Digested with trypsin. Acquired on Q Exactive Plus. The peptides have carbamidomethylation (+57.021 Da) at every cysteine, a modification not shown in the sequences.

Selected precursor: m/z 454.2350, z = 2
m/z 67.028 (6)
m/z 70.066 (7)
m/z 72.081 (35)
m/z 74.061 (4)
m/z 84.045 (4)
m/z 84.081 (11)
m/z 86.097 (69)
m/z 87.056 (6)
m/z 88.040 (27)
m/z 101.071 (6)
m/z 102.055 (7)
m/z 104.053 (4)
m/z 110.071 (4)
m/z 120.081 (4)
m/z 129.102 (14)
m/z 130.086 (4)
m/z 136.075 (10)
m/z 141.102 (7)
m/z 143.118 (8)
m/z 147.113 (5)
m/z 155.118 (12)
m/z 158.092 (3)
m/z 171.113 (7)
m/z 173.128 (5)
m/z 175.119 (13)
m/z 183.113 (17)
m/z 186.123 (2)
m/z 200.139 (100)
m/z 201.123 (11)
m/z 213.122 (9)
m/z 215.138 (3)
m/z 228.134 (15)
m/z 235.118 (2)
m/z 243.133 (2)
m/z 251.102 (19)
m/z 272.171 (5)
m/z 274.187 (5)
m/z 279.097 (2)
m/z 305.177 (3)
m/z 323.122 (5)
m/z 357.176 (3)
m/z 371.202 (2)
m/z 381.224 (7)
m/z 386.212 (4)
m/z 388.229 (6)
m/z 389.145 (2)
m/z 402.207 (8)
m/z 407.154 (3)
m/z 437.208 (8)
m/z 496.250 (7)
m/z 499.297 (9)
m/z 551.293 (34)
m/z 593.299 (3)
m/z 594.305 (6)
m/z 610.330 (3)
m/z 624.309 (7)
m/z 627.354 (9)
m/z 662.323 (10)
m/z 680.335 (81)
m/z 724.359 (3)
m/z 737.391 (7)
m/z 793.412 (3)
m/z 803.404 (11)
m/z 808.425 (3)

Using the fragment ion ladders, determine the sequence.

Precursor: m/z 454.2350; charge: 2+; neutral mass: 906.455 Da.

y ladder as read from the C-terminus, with water plus a proton (19.018) as the base:
y1 175.119: +156.101 = R
y2 274.187: +99.068 = V
y3 388.229: +114.042 = N
y4 551.293: +163.064 = Y
y5 680.335: +129.042 = E
y6 793.412: +113.077 = L/I
Taking the last y ion from MH+ leaves 114.05 = N

b ladder, read from the N-terminal end, beginning with a proton (1.007):
b2 228.134: +227.127 = a gap that may be A + R, or L/I + N, or Q + V (this step gives no order)
b3 357.176: +129.042 = E

The peptide NIEYNVR is the match, with a theoretical mass of 906.456 Da. The mass differences alone cannot distinguish L from I.

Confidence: 99%
Assignments:
y1 175.119
y2 274.187
y3 388.229
y4 551.293
y5 680.335
y6 793.412
b2 228.134
b3 357.176
y1-17 158.092
y3-17 371.202
y5-18 662.323
a1 87.056
a2 200.139
internal-IE-28 215.138
internal-IE 243.133
internal-EYN-18 389.145
internal-EYN 407.154
imm V 72.081
imm E-18 84.045
imm L/I 86.097
imm E 102.055
imm Y 136.075